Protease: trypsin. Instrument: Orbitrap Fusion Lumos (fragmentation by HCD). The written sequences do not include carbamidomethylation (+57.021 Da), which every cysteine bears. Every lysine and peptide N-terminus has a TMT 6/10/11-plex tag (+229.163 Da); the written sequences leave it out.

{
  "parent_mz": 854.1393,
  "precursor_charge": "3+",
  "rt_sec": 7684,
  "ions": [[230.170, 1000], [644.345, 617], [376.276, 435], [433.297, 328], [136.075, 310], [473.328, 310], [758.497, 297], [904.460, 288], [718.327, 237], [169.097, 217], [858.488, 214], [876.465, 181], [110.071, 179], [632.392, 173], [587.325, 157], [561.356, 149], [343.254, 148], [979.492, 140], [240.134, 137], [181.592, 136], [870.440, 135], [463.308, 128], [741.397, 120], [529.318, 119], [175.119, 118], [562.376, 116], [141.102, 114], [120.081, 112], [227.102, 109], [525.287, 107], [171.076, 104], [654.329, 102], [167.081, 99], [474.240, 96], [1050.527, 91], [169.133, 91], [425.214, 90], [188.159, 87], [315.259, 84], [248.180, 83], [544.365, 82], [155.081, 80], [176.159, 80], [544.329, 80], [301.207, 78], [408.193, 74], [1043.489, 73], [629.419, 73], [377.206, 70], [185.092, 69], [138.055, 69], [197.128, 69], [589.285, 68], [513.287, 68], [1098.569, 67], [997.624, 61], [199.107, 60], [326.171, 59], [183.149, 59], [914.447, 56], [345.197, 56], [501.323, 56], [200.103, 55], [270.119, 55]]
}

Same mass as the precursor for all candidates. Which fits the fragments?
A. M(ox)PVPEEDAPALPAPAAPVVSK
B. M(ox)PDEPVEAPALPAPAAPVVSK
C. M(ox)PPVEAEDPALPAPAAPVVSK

Option B. Count of matched b and y ions: 7 for A, 10 for B and 6 for C.

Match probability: 0.99
Annotated peaks:
230.170  intact tag
376.276  y1
377.206  b1
463.308  y2
525.287  b3-CH4SO
544.365  y3-H2O
562.376  y3
589.285  b3
654.329  b4-CH4SO
718.327  b4
758.497  y5
914.447  b6
979.492  b7-CH4SO
997.624  y8
1043.489  b7
1050.527  b8-CH4SO